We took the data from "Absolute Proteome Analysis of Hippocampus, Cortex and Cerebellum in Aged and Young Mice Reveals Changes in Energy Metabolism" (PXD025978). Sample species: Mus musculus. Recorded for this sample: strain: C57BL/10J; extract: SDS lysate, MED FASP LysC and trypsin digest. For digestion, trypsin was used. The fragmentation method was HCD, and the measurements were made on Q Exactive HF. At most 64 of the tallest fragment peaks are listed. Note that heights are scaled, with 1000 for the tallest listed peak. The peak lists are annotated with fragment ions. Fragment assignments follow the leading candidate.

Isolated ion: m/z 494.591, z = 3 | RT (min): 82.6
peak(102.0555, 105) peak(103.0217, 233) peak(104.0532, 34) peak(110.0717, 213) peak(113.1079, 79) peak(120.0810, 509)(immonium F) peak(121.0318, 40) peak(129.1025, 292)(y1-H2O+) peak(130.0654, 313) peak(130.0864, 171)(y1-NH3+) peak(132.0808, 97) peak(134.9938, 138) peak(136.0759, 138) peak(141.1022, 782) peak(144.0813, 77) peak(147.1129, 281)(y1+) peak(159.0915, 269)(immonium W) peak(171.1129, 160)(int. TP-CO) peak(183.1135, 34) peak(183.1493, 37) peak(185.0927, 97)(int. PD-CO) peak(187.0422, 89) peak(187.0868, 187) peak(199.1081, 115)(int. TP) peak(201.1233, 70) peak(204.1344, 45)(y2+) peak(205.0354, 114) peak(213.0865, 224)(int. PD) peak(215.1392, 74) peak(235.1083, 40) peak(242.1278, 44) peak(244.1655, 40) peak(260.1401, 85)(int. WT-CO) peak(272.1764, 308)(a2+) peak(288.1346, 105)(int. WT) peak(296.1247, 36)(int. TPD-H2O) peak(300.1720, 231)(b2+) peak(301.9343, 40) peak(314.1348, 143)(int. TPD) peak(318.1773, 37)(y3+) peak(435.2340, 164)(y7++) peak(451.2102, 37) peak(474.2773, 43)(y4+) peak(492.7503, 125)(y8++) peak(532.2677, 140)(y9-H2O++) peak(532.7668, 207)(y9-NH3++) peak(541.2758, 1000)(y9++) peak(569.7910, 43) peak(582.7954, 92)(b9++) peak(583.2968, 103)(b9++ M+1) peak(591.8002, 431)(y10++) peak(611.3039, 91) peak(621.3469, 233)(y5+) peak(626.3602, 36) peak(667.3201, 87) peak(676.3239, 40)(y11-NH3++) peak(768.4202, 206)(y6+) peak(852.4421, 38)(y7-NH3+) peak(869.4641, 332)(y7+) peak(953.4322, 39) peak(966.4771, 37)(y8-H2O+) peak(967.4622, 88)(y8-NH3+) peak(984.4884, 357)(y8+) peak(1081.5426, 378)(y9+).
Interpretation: IWTPDTFFRNGK [almost certain, 99%]
Modifications: none
Formula: C70H100N18O18
Matched intensity: 68%
Backbone bonds with an ion: 10 of 11
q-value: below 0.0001
Precursor neutral mass: 1480.751 Da
Residues whose order the peaks leave open: I1-W2